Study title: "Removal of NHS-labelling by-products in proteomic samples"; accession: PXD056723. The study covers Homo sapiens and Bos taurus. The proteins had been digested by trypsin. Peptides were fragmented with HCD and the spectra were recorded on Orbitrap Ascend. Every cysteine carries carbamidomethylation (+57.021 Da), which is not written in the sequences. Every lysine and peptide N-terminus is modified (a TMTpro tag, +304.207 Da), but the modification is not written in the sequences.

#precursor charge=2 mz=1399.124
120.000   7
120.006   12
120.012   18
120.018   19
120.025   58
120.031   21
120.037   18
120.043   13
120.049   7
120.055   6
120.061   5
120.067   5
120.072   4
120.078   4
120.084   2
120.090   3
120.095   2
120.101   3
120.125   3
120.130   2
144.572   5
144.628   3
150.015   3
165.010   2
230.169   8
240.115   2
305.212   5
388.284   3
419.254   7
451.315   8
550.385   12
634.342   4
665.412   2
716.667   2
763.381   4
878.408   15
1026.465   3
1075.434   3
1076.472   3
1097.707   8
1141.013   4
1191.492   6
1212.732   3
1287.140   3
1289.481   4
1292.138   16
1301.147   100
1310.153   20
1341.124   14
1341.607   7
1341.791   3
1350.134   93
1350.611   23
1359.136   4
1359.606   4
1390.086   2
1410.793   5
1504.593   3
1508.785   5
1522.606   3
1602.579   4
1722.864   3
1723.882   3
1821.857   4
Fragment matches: 305.21 intact tag | 419.25 b1 | 451.32 y1 | 550.39 y2 | 634.34 b3 | 665.41 y3 | 763.38 b4 | 878.41 b5 | 1075.43 b13-H3PO4++ | 1076.47 b7-H3PO4 | 1097.71 y4 | 1141.01 y14-H3PO4++ | 1191.49 b8-H3PO4 | 1212.73 y5 | 1289.48 b8 | 1341.79 y6 | 1350.13 p-H3PO4++ | 1410.79 y7-H3PO4 | 1508.79 y7 | 1602.58 b11-H3PO4 | 1821.86 y10-H3PO4
Match: NSQEDS[Phospho]EDS[Phospho]EDKDVK - very strong
Molecular formula: C90[13C]21H182N22[15N]6O50P2
Bond coverage: 11 of 14
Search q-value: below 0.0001
Protein's organism: Homo sapiens
Precursor neutral mass: 2796.233 Da
Residues the ladder does not order: S2-Q3, S6-D8